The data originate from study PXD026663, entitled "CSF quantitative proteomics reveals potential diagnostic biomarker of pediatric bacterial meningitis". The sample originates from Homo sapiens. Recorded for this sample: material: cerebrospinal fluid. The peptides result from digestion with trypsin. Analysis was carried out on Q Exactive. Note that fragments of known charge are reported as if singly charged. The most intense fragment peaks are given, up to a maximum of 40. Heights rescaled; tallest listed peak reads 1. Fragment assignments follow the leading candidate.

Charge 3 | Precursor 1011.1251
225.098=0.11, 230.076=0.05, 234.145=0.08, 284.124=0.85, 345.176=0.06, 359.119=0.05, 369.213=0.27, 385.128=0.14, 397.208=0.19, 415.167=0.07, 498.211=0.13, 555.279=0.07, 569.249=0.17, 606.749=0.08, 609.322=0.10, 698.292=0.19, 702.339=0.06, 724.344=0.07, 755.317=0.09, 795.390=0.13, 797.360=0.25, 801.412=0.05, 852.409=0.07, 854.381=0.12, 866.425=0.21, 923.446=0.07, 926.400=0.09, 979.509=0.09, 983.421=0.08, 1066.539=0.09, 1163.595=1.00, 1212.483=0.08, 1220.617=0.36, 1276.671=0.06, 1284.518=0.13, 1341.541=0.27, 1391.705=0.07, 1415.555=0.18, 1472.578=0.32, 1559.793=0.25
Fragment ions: 1163.595: y11, 284.124: int PAD, 1472.578: b12, 369.213: int PSLA, 1341.541: b11, 1559.793: y15, 797.360: b7, 866.425: y8, 698.292: b6, 397.208: int PADL, 569.249: b5, 385.128: b3, 498.211: b4, 795.390: y7, 225.098: b2, 609.322: y5, 1066.539: y10, 926.400: b8, 979.509: y9, 234.145: y2, 1212.483: b10, 983.421: b17^2, 606.749: b10^2, 415.167: int MPAD, 1391.705: y13, 555.279: int PSLAAD, 724.344: y6, 1276.671: y12, 345.176: y3-H2O
Suggested sequence: SHC(cam)IAEVEND(cam)EMPADLPSLAADFVESK
How sure: 40%
Close rivals: SHC(cam)IAEVE(cam)NDEMPADLPSLAADFVESK 20%; SHC(cam)IAE(cam)VENDEMPADLPSLAADFVESK 5%
Same sequence; the site is what is uncertain.
Observed mass: 3030.353 Da